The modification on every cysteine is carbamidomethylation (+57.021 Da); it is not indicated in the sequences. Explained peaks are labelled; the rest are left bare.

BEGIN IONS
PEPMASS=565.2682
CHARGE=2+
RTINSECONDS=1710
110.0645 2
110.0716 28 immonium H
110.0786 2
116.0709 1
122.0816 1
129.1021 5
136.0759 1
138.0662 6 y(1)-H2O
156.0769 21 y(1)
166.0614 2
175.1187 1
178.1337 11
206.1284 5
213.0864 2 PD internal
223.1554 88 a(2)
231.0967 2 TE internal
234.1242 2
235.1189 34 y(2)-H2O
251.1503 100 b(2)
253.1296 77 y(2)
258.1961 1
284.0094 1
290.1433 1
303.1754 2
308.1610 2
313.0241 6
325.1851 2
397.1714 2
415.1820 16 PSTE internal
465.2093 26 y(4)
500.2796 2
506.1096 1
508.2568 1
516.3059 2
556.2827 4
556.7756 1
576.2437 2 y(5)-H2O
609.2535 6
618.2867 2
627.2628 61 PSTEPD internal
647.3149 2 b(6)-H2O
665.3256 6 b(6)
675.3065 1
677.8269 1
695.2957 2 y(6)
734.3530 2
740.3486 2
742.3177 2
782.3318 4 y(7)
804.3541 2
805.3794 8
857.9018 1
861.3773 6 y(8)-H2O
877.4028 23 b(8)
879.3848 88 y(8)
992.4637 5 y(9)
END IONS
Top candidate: HLPSTEPDPH, 99%
Mods: none; Calculated mass: 1128.5200 Da; Mass error: +1.6 ppm; Share of listed intensity explained: 87%; Protein: Heterogeneous nuclear ribonucleoprotein U-like protein 1 (HNRNPUL1, Q9BUJ2); Residues: 271-280; Taxon: Homo sapiens; Neutral mass: 1128.522 Da; Order taken from the database: T5-E6, P7-D8

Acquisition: Source species: Homo sapiens. Fragmentation was carried out by HCD.